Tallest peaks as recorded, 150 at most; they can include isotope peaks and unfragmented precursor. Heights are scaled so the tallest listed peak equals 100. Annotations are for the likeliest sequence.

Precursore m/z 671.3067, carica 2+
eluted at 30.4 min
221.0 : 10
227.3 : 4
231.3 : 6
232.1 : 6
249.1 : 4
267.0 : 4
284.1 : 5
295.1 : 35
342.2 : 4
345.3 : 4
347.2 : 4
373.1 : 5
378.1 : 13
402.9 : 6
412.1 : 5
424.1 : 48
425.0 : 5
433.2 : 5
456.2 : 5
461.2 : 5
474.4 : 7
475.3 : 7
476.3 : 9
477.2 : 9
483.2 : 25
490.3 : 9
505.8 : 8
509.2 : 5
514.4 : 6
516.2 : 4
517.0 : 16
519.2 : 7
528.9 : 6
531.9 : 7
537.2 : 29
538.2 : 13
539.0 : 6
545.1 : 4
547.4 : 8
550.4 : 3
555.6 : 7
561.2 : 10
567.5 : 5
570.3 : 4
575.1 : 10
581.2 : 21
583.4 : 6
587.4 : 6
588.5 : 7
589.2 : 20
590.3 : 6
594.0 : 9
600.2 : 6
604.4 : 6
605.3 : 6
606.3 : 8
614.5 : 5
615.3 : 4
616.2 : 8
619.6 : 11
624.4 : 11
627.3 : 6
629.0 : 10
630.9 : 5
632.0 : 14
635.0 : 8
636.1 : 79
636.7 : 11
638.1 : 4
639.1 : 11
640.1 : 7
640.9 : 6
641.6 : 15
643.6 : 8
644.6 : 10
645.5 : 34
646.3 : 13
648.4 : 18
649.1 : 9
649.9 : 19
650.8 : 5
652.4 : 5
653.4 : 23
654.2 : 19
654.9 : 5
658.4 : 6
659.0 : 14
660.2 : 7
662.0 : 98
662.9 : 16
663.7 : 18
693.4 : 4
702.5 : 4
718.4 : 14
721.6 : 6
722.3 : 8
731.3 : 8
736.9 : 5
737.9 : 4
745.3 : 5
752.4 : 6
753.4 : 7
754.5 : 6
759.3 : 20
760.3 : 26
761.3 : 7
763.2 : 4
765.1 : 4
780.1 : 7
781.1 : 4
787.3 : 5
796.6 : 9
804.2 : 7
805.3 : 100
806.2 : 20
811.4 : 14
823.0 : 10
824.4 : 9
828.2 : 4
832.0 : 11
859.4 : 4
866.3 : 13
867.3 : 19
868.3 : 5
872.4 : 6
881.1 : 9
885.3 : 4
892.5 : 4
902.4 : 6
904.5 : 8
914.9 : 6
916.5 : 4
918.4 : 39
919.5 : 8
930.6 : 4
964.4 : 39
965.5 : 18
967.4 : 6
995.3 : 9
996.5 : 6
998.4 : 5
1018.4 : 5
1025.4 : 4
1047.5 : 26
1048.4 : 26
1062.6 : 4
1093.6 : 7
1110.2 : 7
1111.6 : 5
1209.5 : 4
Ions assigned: 232.1 (y2); 347.2 (y3); 476.3 (y4); 589.2 (y5); 718.4 (y6); 805.3 (y7); 918.4 (y8); 1047.5 (y9); 295.1 (b2); 424.1 (b3); 537.2 (b4); 624.4 (b5); 866.3 (b7); 995.3 (b8); 787.3 (y7-H2O); 519.2 (b4-H2O); 606.3 (b5-H2O); 267.0 (a2); 509.2 (a4); 662.0 (parent-H2O^2+); 425.0 (b3 13C); 538.2 (b4 13C); 590.3 (y5 13C); 806.2 (y7 13C); 919.5 (y8 13C); 996.5 (b8 13C)
Peptide call: M(+15.99)FEISELEN(+0.98)GR, probability 98%
Mods: oxidation on M1 and deamidation on N9 | Formula: C56H88N14O22S | Calculated mass: 1340.5918 Da | Cleavages seen: 8 of 10 | Protein match: Anti-sigma factor antagonist (B2M23_11780, A0AAC9QUH5) | Residues: 1-11 | Taxon: Eubacterium limosum | Observed mass: 1340.599 Da

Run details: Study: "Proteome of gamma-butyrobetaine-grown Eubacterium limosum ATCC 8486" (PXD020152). The sample material stems from Eubacterium limosum. The sample: strain: ATCC 8486; genome: CP019962.1; material: cells; treatment: gamma-butyrobetaine as growth substrate; dose: 50 mM; medium: defined anaerobic low salt medium. Digestion of the proteins employed trypsin. For these measurements the instrument was Orbitrap Fusion. Expect fragment mass errors of up to 0.5 m/z.